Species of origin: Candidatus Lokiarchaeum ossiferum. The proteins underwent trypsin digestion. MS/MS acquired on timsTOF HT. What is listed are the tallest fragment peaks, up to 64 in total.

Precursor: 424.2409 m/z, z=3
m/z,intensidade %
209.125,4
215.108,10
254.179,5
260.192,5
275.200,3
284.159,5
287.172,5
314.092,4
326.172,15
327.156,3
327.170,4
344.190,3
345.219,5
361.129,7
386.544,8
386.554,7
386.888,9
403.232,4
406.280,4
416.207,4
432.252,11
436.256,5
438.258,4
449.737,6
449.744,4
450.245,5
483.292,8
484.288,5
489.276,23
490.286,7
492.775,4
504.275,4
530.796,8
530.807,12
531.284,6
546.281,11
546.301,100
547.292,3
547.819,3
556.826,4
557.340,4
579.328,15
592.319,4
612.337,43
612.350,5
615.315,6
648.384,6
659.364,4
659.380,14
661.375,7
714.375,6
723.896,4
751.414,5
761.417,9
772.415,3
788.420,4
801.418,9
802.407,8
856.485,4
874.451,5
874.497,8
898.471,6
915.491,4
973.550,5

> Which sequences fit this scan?
TGKPVEIGGSLGR
Conf.: firm, 99%
Lower-ranked matches: none found

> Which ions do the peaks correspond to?
  287.172 b3+
  326.172 int. PVE
  345.219 y3+
  432.252 y4+
  483.292 b5+
  489.276 y5+
  492.775 y10++
  546.301 y6+
  547.819 y11-H2O++
  556.826 y11++
  612.337 b6+
  659.380 y7+
  788.420 y8+